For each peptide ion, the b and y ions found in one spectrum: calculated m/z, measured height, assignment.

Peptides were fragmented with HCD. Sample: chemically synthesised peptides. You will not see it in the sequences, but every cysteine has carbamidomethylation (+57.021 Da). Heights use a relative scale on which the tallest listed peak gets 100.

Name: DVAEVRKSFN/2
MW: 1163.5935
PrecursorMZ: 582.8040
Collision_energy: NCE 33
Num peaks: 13
215.103 76 b2
286.140 44 b3
326.182 8 y5²⁺
375.716 15 y6²⁺
415.182 37 b4
440.238 10 y7²⁺
475.756 67 y8²⁺
514.251 4 b5
525.291 16 y9²⁺
651.357 100 y5
750.426 73 y6
879.468 48 y7
950.505 71 y8

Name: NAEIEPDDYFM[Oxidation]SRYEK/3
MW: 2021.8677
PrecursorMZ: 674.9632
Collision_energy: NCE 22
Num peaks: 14
147.113 2 y1
186.087 85 b2
315.130 57 b3
428.214 16 b4
557.257 8 b5
570.263 6 y8²⁺
627.777 3 y9²⁺
685.290 1 y10²⁺
733.816 80 y11²⁺
798.338 66 y12²⁺
854.880 100 y13²⁺
919.401 92 y14²⁺
954.920 6 y15²⁺
1139.519 1 y8

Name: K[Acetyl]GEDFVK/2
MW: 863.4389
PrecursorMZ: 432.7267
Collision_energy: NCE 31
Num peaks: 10
147.113 88 y1
228.134 27 b2
246.181 38 y2
357.177 22 b3
393.250 21 y3
472.204 35 b4
508.277 17 y4
619.272 19 b5
637.319 22 y5
694.341 100 y6

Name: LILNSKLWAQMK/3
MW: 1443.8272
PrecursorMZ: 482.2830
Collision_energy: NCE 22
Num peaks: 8
227.175 13 b2
477.249 2 y4
496.273 2 y8²⁺
553.295 11 y9²⁺
609.837 100 y10²⁺
663.328 2 y5
666.379 13 y11²⁺
776.412 2 y6

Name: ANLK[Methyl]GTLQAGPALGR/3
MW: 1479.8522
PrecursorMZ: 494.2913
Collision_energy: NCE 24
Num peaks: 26
186.087 7 b2
232.140 12 y2
257.161 62 y5²⁺
285.672 25 y6²⁺
321.190 8 y7²⁺
345.224 10 y3
356.721 7 b7²⁺
385.219 7 y8²⁺
416.262 12 y4
420.751 44 b8²⁺
456.269 22 b9²⁺
484.780 13 b10²⁺
498.303 3 b5
513.314 100 y5
568.825 1 b12²⁺
570.336 77 y6
591.851 1 y12²⁺
599.351 18 b6
641.373 87 y7
648.393 6 y13²⁺
705.415 1 y14²⁺
712.435 52 b7
769.432 10 y8
840.494 28 b8
911.531 12 b9
968.552 16 b10

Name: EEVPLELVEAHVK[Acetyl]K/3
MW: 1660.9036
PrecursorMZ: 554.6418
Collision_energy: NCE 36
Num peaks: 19
147.113 16 y1
259.092 100 b2
277.176 4 y4²⁺
312.695 6 y5²⁺
317.218 55 y2
377.216 6 y6²⁺
416.287 35 y3
426.751 16 y7²⁺
483.293 24 y8²⁺
547.814 26 y9²⁺
553.346 46 y4
604.356 24 y10²⁺
624.383 54 y5
652.882 28 y11²⁺
753.425 74 y6
852.494 74 y7
965.578 59 y8
1094.620 62 y9
1207.704 24 y10